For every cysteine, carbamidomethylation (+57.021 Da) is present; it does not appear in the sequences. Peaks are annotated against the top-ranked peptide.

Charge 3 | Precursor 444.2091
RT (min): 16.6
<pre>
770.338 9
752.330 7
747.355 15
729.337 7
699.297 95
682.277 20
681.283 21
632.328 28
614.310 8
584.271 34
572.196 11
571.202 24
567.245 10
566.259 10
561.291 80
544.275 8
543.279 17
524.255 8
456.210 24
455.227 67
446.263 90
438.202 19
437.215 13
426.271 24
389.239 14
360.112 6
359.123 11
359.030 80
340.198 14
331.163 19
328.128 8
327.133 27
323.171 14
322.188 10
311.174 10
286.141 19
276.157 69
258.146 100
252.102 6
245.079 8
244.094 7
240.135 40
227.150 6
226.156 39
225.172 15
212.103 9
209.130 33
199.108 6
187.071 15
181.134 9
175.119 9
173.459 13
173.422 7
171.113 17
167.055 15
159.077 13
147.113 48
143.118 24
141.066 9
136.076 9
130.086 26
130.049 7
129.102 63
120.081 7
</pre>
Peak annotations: 129.10 [y1-H2O], 130.09 [y1-NH3], 143.12 [int(GI-CO)], 147.11 [y1], 159.08 [int(DA-CO)], 171.11 [int(GI)], 187.07 [int(DA)], 209.13 [b2-NH3], 212.10 [int(PN)], 226.16 [b2], 244.09 [int(AN[Deamidated]G)], 245.08 [int(DE)], 258.15 [y2-H2O], 276.16 [y2], 286.14 [int(N[Deamidated]GI)], 322.19 [b3-H2O], 323.17 [b3-NH3], 327.13 [int(PND)], 340.20 [b3], 359.12 [int(NDE)], 389.24 [y3], 437.22 [b4-H2O], 446.26 [y4], 455.23 [b4], 543.28 [y5-H2O], 561.29 [y5], 566.26 [b5-H2O], 567.25 [b5-NH3], 571.20 [int(PNDED)], 584.27 [b5], 632.33 [y6], 681.28 [b6-H2O], 682.28 [b6-NH3], 699.30 [b6], 729.34 [y7-H2O], 747.36 [y7], 752.33 [b7-H2O], 770.34 [b7]
Best match: KPNDEDAN[Deamidated]GIEK
Probability: 0.99
Runners-up: none
Modifications: deamidation on N8
Molecular formula: C54H87N15O24
Theoretical neutral mass: 1329.6048 Da
Intensity explained: 75%
Protein: YARHG domain-containing protein (HMPREF0397_1238, D5RDF3)
Residues: 242-253
Protein's organism: Fusobacterium nucleatum
Measured neutral mass: 1329.605 Da
Order taken from the database: K1-P2

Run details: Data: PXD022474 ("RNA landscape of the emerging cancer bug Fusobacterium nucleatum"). Species: Fusobacterium nucleatum subsp. nucleatum ATCC 23726. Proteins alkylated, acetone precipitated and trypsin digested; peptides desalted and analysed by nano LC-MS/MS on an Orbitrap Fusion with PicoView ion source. Sample details: strain: ATCC 23726. Digestion: trypsin. How were the spectra acquired? On Orbitrap Fusion, using HCD.